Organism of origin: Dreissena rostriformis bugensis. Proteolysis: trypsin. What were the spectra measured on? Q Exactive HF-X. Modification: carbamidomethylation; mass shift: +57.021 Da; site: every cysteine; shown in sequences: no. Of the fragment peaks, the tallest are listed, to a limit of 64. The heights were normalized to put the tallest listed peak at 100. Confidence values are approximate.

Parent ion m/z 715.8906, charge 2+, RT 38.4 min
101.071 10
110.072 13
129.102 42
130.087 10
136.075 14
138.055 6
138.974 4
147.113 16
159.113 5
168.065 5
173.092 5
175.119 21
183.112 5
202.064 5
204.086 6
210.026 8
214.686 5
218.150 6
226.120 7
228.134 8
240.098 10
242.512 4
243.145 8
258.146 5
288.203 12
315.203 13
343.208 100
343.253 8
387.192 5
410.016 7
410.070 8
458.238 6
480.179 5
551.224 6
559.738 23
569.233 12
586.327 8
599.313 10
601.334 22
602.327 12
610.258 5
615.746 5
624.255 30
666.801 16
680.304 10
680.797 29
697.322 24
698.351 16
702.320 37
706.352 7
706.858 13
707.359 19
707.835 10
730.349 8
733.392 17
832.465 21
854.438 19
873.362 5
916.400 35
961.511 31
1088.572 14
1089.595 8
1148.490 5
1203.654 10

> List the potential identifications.
  GAVNKEVFKDPAR, probability 99%

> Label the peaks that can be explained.
175.119 y1 | 343.208 y3 | 458.238 y4 | 586.327 y5 | 733.392 y6 | 832.465 y7 | 961.511 y8 | 1089.595 y9 | 1203.654 y10 | 602.327 y10++ | 228.134 b3 | 599.313 b6 | 1088.572 b10 | 101.071 a2